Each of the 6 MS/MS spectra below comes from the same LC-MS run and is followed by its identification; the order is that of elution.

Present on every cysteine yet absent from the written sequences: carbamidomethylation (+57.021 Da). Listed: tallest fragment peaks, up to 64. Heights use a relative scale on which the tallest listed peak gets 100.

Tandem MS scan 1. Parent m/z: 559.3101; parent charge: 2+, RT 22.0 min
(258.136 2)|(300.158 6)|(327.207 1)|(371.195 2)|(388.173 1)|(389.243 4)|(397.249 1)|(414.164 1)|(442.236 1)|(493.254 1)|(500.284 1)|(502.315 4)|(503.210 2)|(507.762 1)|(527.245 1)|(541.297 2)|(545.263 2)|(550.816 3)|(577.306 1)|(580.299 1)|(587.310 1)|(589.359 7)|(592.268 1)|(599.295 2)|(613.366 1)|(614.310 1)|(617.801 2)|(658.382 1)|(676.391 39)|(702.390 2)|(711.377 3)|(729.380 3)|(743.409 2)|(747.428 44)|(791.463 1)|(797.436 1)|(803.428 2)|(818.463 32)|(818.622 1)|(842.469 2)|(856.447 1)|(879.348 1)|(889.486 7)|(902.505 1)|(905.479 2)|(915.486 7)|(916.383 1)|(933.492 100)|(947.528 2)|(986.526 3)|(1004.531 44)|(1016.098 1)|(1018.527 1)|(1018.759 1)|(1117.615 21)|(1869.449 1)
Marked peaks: b3 (300.158), b4 (371.195), y3 (389.243), b5 (442.236), y5 (589.359), y6-H2O (658.382), y6 (676.391), b8-H2O (711.377), b8 (729.380), y7 (747.428), y8 (818.463), b9 (842.469), y9-H2O (915.486), y9 (933.492), y10-H2O (986.526), y10 (1004.531), parent (1117.615)
Rank 1: LADAASSILEK
Est. probability: 99%
Formula: C48H84N12O18 | Explained intensity: 83% | Neutral mass: 1116.606 Da

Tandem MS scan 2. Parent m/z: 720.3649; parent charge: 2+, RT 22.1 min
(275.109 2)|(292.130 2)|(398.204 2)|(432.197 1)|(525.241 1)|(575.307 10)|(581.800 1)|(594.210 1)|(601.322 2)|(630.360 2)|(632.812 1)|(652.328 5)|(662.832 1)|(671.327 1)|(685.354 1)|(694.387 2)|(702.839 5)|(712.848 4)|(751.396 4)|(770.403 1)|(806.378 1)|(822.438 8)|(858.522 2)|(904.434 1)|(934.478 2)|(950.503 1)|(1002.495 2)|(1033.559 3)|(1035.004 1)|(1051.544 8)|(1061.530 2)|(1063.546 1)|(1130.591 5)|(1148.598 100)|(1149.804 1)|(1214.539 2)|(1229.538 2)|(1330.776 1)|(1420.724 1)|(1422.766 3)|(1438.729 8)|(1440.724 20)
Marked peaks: b2 (292.130), int. PTQA (398.204), y5 (652.328), y6 (751.396), y7 (822.438), y8 (950.503), y9 (1051.544), y10-H2O (1130.591), y10 (1148.598)
Rank 1: YQPTQAVQDYVK
Est. probability: 99%
Formula: C65H98N16O21 | Explained intensity: 59% | Neutral mass: 1438.715 Da

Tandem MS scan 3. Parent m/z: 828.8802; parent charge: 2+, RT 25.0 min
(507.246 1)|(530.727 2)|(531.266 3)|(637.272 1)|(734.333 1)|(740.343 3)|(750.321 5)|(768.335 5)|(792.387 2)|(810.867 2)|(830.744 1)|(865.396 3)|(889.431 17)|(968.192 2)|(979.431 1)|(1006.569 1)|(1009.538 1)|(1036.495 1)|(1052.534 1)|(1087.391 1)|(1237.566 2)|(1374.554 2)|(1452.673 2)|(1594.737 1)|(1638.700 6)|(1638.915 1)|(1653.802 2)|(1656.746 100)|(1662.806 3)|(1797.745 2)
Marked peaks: y6 (531.266), a9 (740.343), b9-H2O (750.321), b9 (768.335), y9 (792.387), b10 (865.396), y10 (889.431), b12 (979.431), y11 (1036.495), y14 (1237.566), y17 (1452.673)
Rank 1: FGGGTSGGFPGGFGGQGGR
Est. probability: 90%
Formula: C72H101N23O23 | Explained intensity: 25% | Taxon: Phytophthora nicotianae | Neutral mass: 1655.746 Da

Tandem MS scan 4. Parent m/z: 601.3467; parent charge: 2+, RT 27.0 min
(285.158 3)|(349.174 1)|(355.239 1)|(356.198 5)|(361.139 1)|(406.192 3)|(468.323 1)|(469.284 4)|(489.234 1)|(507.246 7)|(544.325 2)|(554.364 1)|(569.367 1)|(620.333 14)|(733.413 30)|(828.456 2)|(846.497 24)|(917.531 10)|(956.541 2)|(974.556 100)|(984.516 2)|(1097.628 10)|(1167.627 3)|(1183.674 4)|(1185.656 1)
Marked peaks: b3 (285.158), y3 (349.174), int. IGAI (355.239), b4 (356.198), int. TGSD (361.139), y4 (406.192), b5 (469.284), y5-H2O (489.234), y5 (507.246), y11 2+ (544.325), y6 (620.333), y7 (733.413), y8 (846.497), y9 (917.531), y10-H2O (956.541), y10 (974.556)
Rank 1: NIGAIIITGSDK
Est. probability: 99%
Formula: C52H92N14O18 | Explained intensity: 89% | Neutral mass: 1200.679 Da

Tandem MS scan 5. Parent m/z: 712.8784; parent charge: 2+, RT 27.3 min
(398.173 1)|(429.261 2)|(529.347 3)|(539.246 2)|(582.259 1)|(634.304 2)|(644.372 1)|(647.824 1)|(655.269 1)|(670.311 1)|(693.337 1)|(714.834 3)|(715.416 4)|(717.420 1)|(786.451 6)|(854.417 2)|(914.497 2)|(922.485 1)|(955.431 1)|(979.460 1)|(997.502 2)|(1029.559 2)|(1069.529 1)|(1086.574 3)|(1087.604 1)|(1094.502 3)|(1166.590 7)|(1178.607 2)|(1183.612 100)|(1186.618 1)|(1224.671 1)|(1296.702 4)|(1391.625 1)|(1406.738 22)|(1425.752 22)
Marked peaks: y4 (529.347), y5 (644.372), b7-NH3 (693.337), y6 (715.416), y7 (786.451), y10-NH3 (1069.529), y10 (1086.574), y11-NH3 (1166.590), y11 (1183.612), y12 (1296.702)
Rank 1: QLPGNEAADLLQR
Est. probability: 99%
Formula: C60H101N19O21 | Explained intensity: 62% | Neutral mass: 1423.742 Da

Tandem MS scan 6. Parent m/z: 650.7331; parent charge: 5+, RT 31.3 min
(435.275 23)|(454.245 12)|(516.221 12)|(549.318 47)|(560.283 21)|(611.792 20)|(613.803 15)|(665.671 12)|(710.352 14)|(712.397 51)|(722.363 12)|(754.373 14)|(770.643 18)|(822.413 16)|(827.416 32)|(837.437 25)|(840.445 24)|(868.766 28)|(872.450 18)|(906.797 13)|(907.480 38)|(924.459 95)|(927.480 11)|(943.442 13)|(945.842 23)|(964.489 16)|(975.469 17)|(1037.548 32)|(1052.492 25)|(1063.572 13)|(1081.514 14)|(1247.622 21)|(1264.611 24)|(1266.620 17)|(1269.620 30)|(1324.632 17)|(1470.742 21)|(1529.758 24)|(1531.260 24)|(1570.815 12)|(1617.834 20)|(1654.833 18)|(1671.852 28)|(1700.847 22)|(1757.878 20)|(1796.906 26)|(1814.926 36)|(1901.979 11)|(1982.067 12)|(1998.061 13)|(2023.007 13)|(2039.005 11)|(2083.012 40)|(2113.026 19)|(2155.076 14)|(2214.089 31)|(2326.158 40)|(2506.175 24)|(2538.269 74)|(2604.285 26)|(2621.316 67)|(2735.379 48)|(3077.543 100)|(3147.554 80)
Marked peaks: y3 (435.275), b5 (516.221), y4 (549.318), b13-NH3 2+ (710.352), b14 2+ (754.373), y6 (827.416), y16 2+ (907.480), y7 (924.459), y8 (1037.548), b24 2+ (1269.620), b28-NH3 2+ (1529.758), y13 (1570.815), y14-NH3 (1654.833), y14 (1671.852), y16-NH3 (1796.906), y18 (1998.061), b22 (2326.158), b24 (2538.269), y23-NH3 (2604.285), y23 (2621.316), y27 (3077.543)
Rank 1: TADEVINDKEHALAATGPIHELPDYNFIR
Est. probability: 99%
Formula: C144H221N39O47 | Explained intensity: 45% | Neutral mass: 3248.629 Da

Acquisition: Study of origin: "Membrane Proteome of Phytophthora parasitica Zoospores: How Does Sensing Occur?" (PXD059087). The material is from Phytophthora nicotianae. Conditions of this sample: material: zoospore flagella membrane fraction; time: zoospore stage; medium: V8 liquid medium, then 2% water agar for 7 days, zoospores released in water; extract: membrane-enriched (Mem-PER), SDS-PAGE gel band in-gel tryptic digest. Proteins were digested with trypsin. The instrument in this experiment was timsTOF Pro.